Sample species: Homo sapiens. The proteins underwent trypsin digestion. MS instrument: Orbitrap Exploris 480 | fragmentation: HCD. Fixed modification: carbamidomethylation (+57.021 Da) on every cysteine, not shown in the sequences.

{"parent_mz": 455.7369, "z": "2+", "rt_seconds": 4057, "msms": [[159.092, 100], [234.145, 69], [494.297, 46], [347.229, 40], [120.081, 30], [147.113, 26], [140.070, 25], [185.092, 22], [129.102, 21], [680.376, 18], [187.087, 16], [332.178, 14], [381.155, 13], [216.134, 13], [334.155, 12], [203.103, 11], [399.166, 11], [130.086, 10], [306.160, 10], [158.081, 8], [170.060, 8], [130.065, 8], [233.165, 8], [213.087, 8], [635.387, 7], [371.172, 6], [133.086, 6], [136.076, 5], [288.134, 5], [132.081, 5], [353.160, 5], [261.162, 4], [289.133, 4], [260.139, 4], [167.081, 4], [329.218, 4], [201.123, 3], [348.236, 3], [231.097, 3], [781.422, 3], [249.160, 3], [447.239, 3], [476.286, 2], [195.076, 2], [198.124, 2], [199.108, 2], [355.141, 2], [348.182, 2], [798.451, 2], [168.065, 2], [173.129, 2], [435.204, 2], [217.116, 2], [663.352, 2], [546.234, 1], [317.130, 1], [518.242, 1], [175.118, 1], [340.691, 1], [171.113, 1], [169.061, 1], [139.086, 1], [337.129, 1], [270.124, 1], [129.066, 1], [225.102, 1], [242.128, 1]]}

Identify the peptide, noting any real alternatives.
- ETWFLSK | 99%

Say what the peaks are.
{"Imm-F": 120.081, "y1-H2O": 129.102, "y1-NH3": 130.086, "y1": 147.113, "Imm-W": 159.092, "int LS-CO": 173.129, "int LS": 201.123, "a2": 203.103, "b2-H2O": 213.087, "y2-H2O": 216.134, "y2-NH3": 217.116, "b2": 231.097, "y2": 234.145, "int TW-CO": 260.139, "int TW-H2O": 270.124, "int TW": 288.134, "int WF-CO": 306.160, "y3-H2O": 329.218, "y5-NH3^2": 332.178, "int WF": 334.155, "y5^2": 340.691, "y3": 347.229, "b3-H2O": 399.166, "int TWF": 435.204, "int WFL": 447.239, "y4-H2O": 476.286, "y4": 494.297, "b4-H2O": 546.234, "y5-NH3": 663.352, "y5": 680.376, "y6": 781.422}

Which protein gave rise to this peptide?
Keratin, type I cytoskeletal 16 (KRT16, P08779), residues 305 to 311.